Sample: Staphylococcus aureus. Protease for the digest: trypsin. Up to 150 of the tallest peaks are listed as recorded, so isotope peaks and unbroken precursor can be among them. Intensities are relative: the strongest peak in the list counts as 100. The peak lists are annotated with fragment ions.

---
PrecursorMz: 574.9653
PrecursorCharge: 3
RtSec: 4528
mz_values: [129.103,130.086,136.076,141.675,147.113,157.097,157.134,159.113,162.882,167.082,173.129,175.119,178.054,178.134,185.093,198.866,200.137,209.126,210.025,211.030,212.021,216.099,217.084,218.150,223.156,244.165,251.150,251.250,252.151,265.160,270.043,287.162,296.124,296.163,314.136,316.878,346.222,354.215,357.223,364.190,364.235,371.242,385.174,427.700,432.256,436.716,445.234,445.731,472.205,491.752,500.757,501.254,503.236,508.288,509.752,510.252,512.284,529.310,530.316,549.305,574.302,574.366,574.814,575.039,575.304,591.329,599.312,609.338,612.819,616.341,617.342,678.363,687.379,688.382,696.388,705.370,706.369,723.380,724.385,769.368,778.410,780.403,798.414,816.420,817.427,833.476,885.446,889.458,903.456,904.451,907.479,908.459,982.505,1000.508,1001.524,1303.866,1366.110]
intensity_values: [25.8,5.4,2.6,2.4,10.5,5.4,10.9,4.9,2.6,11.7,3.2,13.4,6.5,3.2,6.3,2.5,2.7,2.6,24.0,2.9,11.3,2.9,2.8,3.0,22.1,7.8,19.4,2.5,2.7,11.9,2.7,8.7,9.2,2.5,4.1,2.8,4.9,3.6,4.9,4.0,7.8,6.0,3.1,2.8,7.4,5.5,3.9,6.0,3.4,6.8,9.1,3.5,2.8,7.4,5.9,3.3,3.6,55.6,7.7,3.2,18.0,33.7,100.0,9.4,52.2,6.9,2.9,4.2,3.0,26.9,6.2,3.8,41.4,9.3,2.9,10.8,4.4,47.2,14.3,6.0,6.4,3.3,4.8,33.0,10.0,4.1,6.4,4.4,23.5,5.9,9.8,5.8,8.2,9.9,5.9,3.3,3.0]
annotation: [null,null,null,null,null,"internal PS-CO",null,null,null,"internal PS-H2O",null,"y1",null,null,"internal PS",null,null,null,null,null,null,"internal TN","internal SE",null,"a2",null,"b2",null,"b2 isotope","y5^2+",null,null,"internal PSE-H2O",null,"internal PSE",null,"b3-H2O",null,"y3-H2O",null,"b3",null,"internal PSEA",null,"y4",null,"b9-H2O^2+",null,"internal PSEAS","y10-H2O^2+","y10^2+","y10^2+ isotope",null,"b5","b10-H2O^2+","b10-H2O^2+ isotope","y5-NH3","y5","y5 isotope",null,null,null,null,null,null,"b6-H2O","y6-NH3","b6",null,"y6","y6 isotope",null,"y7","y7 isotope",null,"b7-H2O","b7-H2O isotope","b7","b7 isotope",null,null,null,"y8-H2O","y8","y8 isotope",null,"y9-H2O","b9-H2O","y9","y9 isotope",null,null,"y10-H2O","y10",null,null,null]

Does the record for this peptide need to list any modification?
No reportable modification.

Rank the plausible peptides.
HIIGSTNPSEASPGSIR
Reliability: 0.99

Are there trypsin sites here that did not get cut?
The peptide contains none.

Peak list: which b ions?
b2, b3, b5, b6 and b7.

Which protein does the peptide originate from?
Nucleoside diphosphate kinase (ndk, P68870), residues 86 to 102 (not unique: other genes encoding it, 2).